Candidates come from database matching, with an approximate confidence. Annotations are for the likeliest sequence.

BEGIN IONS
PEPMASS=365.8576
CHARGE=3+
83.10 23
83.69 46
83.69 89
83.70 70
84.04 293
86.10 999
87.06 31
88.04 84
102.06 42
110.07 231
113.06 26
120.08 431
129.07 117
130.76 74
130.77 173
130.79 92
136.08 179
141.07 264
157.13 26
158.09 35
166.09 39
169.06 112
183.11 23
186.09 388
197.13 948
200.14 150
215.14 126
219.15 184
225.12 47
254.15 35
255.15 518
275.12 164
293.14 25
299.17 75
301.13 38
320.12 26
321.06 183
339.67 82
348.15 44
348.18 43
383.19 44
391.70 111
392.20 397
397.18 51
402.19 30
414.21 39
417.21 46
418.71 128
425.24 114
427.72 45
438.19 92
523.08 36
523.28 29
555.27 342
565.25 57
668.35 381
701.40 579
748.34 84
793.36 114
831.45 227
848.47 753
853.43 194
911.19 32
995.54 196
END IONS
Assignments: 255.15 y2 +HV, 392.20 y3 +H, 555.27 y4 +Y, 668.35 y5 +L, 391.70 y6^2 +N, 853.43 y7 +A, 383.19 y6-NH3^2, 418.71 y7-NH3^2, 225.12 b2-H2O, 102.06 a1, 215.14 a2, 299.17 internal-LAN, 414.21 internal-LYH, 438.19 internal-YHH, 84.04 E-H2O immonium, 86.10 L/I immonium, 87.06 N immonium, 110.07 H immonium, 136.08 Y immonium
Proposed sequence: ELANLYHHV
Match confidence: 0.99
Modified residues: none | Formula: C50H74N14O14 | Bond coverage: 6 of 8 | Organism: Homo sapiens | Neutral mass: 1094.551 Da

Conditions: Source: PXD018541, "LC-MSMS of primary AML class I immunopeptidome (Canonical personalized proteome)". Organism of origin: Homo sapiens. No protease was added before measurement. The mass spectrometer used for acquisition was Q Exactive HF.